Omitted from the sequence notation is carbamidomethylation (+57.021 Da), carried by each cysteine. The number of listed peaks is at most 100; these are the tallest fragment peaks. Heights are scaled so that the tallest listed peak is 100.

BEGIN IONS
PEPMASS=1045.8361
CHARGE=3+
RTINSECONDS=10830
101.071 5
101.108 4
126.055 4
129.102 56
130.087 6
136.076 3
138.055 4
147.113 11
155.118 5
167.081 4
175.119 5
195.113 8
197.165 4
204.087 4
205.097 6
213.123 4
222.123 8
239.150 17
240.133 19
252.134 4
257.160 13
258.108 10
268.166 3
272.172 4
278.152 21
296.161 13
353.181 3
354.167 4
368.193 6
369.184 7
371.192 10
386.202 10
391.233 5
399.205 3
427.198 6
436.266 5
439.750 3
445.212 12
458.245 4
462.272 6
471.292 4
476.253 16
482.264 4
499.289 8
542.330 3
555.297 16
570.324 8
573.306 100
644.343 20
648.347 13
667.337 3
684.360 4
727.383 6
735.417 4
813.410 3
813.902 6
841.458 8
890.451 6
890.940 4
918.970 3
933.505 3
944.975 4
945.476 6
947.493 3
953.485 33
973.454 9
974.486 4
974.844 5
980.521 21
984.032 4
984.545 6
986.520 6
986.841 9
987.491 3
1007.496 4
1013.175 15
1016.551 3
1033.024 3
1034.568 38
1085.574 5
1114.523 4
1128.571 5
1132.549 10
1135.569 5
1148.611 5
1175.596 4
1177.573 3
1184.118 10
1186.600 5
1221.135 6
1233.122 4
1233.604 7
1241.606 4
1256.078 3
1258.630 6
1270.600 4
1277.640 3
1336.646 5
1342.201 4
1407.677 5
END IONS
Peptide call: KQELANSSDATLPDRPLS(+79.97)PPLT(+79.97)APPTMK
How sure: 0.99
PTMs: phosphorylation on S18 and phosphorylation on T22; Elemental formula: C129H217N35O49P2S; Measured neutral mass: 3134.486 Da
Peak labels: y1 (147.11); y2 (278.15); y4 (476.25); y5 (573.31); y6 (644.34); y10 (1132.55); b2 (257.16); b3 (386.20); b4 (499.29); b5 (570.32); b6 (684.36); b9 (973.45); b12 (1258.63); b15^2 (813.90); b17^2 (918.97); y1-H2O (129.10); y1-NH3 (130.09); y4-H2O (458.25); y5-H2O (555.30); y7-H3PO4 (727.38); y10-H3PO4 (1034.57); y10-H2O (1114.52); y16-H3PO4^2 (890.45); y19-H3PO4^2 (1033.02); y22-H3PO4^2 (1177.57); b2-H2O (239.15); b2-NH3 (240.13); b3-H2O (368.19); b4-NH3 (482.26); b6-NH3 (667.34); b12-NH3 (1241.61); b18-H3PO4^2 (953.49); b23-H3PO4^2 (1233.12); a1 (101.11); a4 (471.29); a5 (542.33); prec-H3PO4^3 (1013.18); int. PP (195.11); int. QE (258.11); int. PPT (296.16); int. QEL-H2O (353.18); int. QEL (371.19); int. PPTM (427.20); imm. Q (101.07)

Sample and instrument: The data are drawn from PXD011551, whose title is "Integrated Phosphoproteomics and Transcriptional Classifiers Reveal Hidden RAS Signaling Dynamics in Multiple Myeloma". Species of origin: Homo sapiens. Digestion was done with trypsin. Spectra were acquired by HCD fragmentation; the instrument was Q Exactive Plus.